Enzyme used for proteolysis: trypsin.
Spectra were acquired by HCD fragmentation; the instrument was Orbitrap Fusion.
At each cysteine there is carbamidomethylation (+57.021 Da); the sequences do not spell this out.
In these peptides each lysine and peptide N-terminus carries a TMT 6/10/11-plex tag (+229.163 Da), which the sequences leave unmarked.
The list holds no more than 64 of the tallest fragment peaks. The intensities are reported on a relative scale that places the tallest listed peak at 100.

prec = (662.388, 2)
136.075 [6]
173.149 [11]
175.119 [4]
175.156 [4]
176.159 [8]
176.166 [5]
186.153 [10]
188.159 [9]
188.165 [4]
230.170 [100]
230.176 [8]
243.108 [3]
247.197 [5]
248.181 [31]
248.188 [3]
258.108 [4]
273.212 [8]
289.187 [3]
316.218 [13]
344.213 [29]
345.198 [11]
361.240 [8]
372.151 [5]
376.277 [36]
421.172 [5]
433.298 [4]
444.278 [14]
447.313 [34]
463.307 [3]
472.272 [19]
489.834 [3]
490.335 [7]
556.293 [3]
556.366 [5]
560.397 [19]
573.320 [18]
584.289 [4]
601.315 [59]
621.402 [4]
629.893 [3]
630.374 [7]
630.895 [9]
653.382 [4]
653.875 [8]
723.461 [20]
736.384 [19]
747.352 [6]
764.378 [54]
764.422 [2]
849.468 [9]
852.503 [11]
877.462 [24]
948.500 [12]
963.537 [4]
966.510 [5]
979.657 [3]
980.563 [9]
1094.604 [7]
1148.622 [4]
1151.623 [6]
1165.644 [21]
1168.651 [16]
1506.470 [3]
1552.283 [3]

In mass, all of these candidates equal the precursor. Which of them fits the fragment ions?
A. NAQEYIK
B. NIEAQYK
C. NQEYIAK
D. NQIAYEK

Answer: C

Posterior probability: 99%
Labelled peaks: 376.277 -> y(1) | 447.313 -> y(2) | 560.397 -> y(3) | 723.461 -> y(4) | 852.503 -> y(5) | 980.563 -> y(6) | 344.213 -> b(1) | 472.272 -> b(2) | 601.315 -> b(3) | 764.378 -> b(4) | 877.462 -> b(5) | 948.500 -> b(6) | 963.537 -> y(6)-NH3 | 584.289 -> b(3)-NH3 | 747.352 -> b(4)-NH3 | 316.218 -> a(1) | 444.278 -> a(2) | 573.320 -> a(3) | 736.384 -> a(4) | 849.468 -> a(5) | 653.382 -> precursor-H2O++ | 653.875 -> precursor-NH3++ | 258.108 -> internal QE | 421.172 -> internal QEY | 136.075 -> imm Y | 230.170 -> whole tag